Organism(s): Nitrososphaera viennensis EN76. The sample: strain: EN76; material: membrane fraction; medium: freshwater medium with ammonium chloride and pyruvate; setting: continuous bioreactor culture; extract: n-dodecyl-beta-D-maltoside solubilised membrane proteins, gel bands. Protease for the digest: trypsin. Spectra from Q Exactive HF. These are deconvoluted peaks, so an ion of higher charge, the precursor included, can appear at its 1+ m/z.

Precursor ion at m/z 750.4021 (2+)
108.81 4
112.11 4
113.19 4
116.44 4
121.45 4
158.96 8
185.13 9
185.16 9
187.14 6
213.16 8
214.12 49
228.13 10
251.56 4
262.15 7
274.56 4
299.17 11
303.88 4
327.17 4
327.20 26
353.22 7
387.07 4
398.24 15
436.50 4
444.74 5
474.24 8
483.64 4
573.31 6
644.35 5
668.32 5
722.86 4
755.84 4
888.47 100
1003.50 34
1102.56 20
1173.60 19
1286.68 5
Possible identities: {"VNLAVDPFAVGQNR": 0.99}
PTMs: none
Theoretical neutral mass: 1498.7892 Da
Precursor error: +0.3 ppm
Cleavages seen: 8 of 13
Protein match: Copper resistance protein CopC/CopD (NVIE_014310, A0A060HR63)
Position in protein: 506-519
Species: Nitrososphaera viennensis
What each peak is: 474.24 = y4 | 573.31 = y5 | 644.35 = y6 | 888.47 = y8 | 444.74 = y8++ | 1003.50 = y9 | 1102.56 = y10 | 1173.60 = y11 | 1286.68 = y12 | 214.12 = b2 | 327.20 = b3 | 398.24 = b4 | 185.13 = int LA | 228.13 = int NL | 299.17 = int NLA